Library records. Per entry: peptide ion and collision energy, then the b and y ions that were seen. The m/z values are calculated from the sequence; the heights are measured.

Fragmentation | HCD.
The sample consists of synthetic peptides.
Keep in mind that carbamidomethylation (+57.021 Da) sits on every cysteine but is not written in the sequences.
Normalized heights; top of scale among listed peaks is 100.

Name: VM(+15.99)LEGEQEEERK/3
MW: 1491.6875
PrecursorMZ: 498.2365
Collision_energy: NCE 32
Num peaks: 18
147.113 25 y1
247.111 44 b2
303.214 16 y2
360.195 5 b3
409.704 6 y6++
432.257 24 y3
489.238 20 b4
502.736 56 y8++
546.259 6 b5
561.299 47 y4
567.257 52 y9++
623.799 100 y10++
690.342 54 y5
697.317 44 y11++
818.400 30 y6
947.443 11 y7
1004.464 65 y8
1133.507 29 y9

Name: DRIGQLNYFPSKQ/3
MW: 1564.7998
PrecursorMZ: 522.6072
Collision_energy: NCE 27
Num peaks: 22
147.076 8 y1
230.132 13 y4++
272.135 3 b2
275.171 8 y2
285.653 3 b5++
303.666 8 y5++
342.195 4 b6++
362.203 5 y3
385.219 4 b3
399.217 10 b7++
442.241 3 b4
459.256 100 y4
480.749 22 b8++
554.283 2 b9++
570.299 26 b5
606.325 25 y5
683.383 15 b6
769.388 11 y6
797.426 26 b7
883.431 5 y7
960.490 19 b8
1107.558 3 b9

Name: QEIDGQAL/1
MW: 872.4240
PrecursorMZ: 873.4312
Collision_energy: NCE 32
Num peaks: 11
132.102 8 y1
203.139 7 y2
258.108 100 b2
331.198 5 y3
371.193 56 b3
486.219 25 b4
503.246 5 y5
543.241 22 b5
616.330 5 y6
671.299 15 b6
742.337 14 b7

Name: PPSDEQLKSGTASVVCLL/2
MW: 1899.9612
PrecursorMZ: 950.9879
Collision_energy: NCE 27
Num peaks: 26
245.186 17 y2
282.145 10 b3
397.172 35 b4
405.217 97 y3
504.285 23 y4
526.214 24 b5
649.815 36 b13++
654.273 40 b6
699.349 62 b14++
748.883 76 b15++
767.357 100 b7
828.898 97 b16++
885.441 88 b17++
895.452 75 b8
902.461 17 y17++
982.484 23 b9
1006.524 12 y10
1039.505 16 b10
1134.619 14 y11
1140.553 25 b11
1211.590 41 b12
1247.703 10 y12
1298.622 23 b13
1397.691 63 b14
1496.759 78 b15
1504.804 10 y14